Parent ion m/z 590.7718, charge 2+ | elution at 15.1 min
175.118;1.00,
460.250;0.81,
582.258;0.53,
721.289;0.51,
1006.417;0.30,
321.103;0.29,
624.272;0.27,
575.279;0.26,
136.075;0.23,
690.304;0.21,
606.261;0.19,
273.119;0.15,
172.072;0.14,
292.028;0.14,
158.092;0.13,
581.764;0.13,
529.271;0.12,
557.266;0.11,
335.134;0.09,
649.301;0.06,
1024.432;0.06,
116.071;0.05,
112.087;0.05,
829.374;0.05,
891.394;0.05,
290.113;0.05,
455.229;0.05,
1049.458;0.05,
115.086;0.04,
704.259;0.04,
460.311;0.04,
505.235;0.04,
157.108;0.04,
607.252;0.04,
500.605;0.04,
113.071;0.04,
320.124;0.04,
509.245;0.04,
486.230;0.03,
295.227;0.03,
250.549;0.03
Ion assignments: 175.12 [y1 +R], 460.25 [y4 +GLD], 575.28 [y5 +N[+0.9840]], 690.30 [y6 +D], 505.24 [y8²⁺ +YR], 172.07 [b2 +NG], 335.13 [b3 +Y], 606.26 [b5 +RD], 721.29 [b6 +N[+0.9840]], 891.39 [b8 +GL], 1006.42 [b9 +D], 157.11 [y1-H2O], 158.09 [y1-NH3], 273.12 [y2-NH3], 557.27 [y5-H2O], 829.37 [y7-NH3], 1049.46 [y9-NH3], 704.26 [b6-NH3], 581.76 [precursor-H2O²⁺], 582.26 [precursor-NH3²⁺], 112.09 [Imm-R-NH3], 136.08 [Imm-Y]
Best hit: NGYRDN[+0.9840]GLDR
ID confidence: 0.99
Next best: none
Mods: deamidation on N6; Formula: C47H73N17O19; Theoretical neutral mass: 1179.5269 Da; Bond coverage: 7 of 9; Stretches of unproven order: N1-G2, G7-L8

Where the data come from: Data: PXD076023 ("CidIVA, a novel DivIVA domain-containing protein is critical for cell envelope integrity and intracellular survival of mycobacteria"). Sample details: organism: Mycobacterium smegmatis; material: cell lysate immunoprecipitate; treatment: anti-FLAG pull-down; time: 12 h growth. The digest was prepared with trypsin. Setup: orbitrap, HCD.